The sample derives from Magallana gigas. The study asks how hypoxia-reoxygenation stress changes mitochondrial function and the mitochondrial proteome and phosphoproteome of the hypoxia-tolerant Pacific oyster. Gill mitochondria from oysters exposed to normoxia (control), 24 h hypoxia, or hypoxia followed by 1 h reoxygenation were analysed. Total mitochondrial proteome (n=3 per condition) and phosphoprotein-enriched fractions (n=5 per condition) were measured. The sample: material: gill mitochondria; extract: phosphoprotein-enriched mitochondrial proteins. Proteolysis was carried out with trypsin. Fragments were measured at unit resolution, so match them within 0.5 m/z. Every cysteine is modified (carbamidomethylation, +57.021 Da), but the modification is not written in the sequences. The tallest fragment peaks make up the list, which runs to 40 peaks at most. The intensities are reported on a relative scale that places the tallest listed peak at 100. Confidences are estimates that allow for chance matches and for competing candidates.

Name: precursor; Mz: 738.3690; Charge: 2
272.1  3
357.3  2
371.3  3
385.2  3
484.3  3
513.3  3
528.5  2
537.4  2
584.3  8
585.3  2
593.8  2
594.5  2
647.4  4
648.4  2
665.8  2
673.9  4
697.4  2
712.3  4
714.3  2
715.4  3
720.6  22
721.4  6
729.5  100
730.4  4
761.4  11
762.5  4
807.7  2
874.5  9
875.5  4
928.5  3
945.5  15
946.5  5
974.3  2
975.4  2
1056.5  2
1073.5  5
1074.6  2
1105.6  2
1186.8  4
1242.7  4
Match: ECLQALNYLHSK 99%
Calculated monoisotopic mass: 1474.7238 Da
Error: -0.3 ppm
Share of listed intensity explained: 79%
Bond coverage: 10 of 11
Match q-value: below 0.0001
Interpreted peaks: 272.1 b2-H2O; 371.3 y3; 385.2 b3-H2O; 484.3 y4; 513.3 b4-H2O; 537.4 y9++; 584.3 b5-H2O; 593.8 y10++; 647.4 y5; 673.9 y11++; 697.4 b6-H2O; 715.4 b6; 729.5 prec-H2O++; 761.4 y6; 762.5 y6 iso1; 874.5 y7; 875.5 y7 iso1; 928.5 y8-NH3; 945.5 y8; 946.5 y8 iso1; 975.4 b8-NH3; 1056.5 y9-NH3; 1073.5 y9; 1074.6 y9 iso1; 1105.6 b9; 1186.8 y10; 1242.7 b10